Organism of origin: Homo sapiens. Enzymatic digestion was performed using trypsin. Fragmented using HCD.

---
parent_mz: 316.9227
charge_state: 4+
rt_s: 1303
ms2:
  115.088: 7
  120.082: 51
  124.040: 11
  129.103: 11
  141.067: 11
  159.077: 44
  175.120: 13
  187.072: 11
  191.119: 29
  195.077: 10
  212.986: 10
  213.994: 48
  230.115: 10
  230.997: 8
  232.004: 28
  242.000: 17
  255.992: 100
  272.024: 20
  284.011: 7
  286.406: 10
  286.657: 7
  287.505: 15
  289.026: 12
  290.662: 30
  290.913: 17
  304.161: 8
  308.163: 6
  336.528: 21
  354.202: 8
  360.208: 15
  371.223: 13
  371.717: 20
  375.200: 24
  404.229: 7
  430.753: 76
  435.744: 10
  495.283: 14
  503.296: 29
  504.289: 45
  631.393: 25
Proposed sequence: DAAFTQKKAER (confidence 0.99)
Modified residues: none
Elemental formula: C54H89N17O18
Precursor mass error: +3.6 ppm
Share of listed intensity explained: 51%
Protein: Complexin-4 (CPLX4, Q7Z7G2)
Position in protein: 60-70
Organism: Homo sapiens
Measured neutral mass: 1263.662 Da
Peak assignments: F immonium = 120.082 | a2 = 159.077 | y1 = 175.120 | b2 = 187.072 | a3 = 230.115 | y7+++ = 287.505 | y2 = 304.161 | y8+++ = 336.528 | y9+++ = 360.208 | y6-H2O++ = 371.223 | y6-NH3++ = 371.717 | y3 = 375.200 | y7++ = 430.753 | y8-H2O++ = 495.283 | y4 = 503.296 | y8++ = 504.289 | y5 = 631.393